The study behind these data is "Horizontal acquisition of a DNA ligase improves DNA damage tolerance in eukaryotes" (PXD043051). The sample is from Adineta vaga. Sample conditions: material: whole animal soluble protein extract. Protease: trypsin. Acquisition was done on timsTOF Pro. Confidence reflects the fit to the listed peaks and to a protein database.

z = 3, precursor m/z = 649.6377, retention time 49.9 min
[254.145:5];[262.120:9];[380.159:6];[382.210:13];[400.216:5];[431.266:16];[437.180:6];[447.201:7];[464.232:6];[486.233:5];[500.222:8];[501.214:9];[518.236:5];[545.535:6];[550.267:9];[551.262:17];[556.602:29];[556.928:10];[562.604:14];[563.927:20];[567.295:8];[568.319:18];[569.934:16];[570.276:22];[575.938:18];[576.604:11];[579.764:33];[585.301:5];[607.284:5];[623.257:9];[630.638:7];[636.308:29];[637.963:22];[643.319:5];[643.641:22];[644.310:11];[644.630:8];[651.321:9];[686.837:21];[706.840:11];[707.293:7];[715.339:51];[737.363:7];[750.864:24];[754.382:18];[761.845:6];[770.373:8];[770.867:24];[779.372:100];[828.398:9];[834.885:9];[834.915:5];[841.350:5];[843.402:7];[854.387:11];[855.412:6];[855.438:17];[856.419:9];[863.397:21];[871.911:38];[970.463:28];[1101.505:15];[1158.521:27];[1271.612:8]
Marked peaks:
ion	m/z
y4	431.266
y5 +H	568.319
y7 +GE	754.382
y8 +T	855.438
y9 +D	970.463
y10 +M	1101.505
y10++	551.262
y11 +G	1158.521
y11++	579.764
y12 +L	1271.612
y12++	636.308
y13++ +T	686.837
y14++ +G	715.339
y15++ +A	750.864
y16++ +G	779.372
y17++ +Q	843.402
y17+++	562.604
y18++ +G	871.911
y19+++ +F	630.638
b3 +GFG	262.120
b5 +QG	447.201
b6 +A	518.236
y7-NH3	737.363
y14-NH3++	706.840
y16-H2O++	770.373
y16-NH3++	770.867
y18-NH3++	863.397
b6-H2O	500.222
b6-NH3	501.214
b10-H2O	828.398
b18-H2O++	834.885
parent-H2O+++	643.641
Possible peptides:
1. GFGQGAGTLGMDTGEHLGNK | 99%
Modified residues: none; Molecular formula: C81H127N25O29S; Calculated monoisotopic mass: 1945.8952 Da; Precursor mass error: -2.0 ppm; Bond coverage: 15 of 19; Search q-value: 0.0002; Neutral mass: 1945.891 Da; Residues the ladder does not order: G14-E15, L17-K20